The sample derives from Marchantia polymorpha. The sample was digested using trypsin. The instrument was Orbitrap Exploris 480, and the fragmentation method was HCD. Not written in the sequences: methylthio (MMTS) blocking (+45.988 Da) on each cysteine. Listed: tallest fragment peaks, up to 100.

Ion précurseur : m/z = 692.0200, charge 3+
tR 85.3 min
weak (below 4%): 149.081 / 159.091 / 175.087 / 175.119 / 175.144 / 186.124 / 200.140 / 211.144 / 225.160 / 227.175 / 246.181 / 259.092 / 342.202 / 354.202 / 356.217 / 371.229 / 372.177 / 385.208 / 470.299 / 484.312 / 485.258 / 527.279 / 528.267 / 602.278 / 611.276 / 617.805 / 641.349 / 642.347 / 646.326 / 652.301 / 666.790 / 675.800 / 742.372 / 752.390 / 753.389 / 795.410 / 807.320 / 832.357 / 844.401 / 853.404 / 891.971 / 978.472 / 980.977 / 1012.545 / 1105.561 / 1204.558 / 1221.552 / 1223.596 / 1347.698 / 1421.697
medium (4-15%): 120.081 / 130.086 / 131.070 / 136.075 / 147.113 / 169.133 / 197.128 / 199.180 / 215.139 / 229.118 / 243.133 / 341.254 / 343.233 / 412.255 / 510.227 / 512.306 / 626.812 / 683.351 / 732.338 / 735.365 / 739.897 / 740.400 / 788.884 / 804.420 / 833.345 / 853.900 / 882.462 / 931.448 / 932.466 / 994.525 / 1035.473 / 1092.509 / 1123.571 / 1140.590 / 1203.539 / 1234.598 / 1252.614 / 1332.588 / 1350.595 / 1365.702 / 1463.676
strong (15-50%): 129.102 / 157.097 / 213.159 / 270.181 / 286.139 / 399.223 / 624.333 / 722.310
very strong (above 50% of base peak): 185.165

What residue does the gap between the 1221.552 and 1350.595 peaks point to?
Taking the difference yields 129.043, in agreement with glutamate (E), residue mass 129.043.

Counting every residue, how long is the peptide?
Length: 19 residues.

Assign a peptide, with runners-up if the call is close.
{"LVGVEILEEGGKQPDS[+79.9663]PVK": 0.99}

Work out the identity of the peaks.
129.102 is y1-H2O, 130.086 is y1-NH3, 147.113 is y1, 157.097 is int VG, 169.133 is int PV-CO, 185.165 is a2, 186.124 is int GK, 197.128 is int PV, 199.180 is int IL-CO, 213.159 is b2, 215.139 is int EI-CO, 227.175 is int IL, 229.118 is int VE, 243.133 is int EI, 246.181 is y2, 259.092 is int EE, 270.181 is b3, 286.139 is int GVE, 342.202 is int VEI, 343.233 is y3, 356.217 is int EIL, 372.177 is int LEE, 385.208 is int VGVE, 399.223 is int GVEI, 412.255 is y4-H3PO4, 485.258 is int EILE, 510.227 is y4, 527.279 is y5-H3PO4, 602.278 is y11-H2O++, 611.276 is y11++, 624.333 is y6-H3PO4, 626.812 is y12-H3PO4++, 666.790 is y12-H2O++, 675.800 is y12++, 683.351 is y13-H3PO4++, 722.310 is y6, 732.338 is y13++, 739.897 is y14-H3PO4++, 740.400 is y14-H3PO4++ iso1, 752.390 is y7-H3PO4, 788.884 is y14++, 804.420 is y15-H3PO4++, 832.357 is y7-H2O, 833.345 is y7-NH3, 844.401 is y15-H2O++, 853.404 is y15++, 882.462 is y17-H3PO4++, 931.448 is y17++, 978.472 is y8, 980.977 is y18++, 994.525 is y10-H3PO4, 1035.473 is y9, 1092.509 is y10, 1123.571 is y11-H3PO4, 1203.539 is y11-H2O, 1221.552 is y11, 1252.614 is y12-H3PO4, 1332.588 is y12-H2O, 1350.595 is y12, 1365.702 is y13-H3PO4, 1463.676 is y13

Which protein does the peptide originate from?
Uncharacterized protein (Mp_4g15120, A0AAF6BA33), residues 1235 to 1253; the same sequence is also encoded elsewhere (other genes: 1).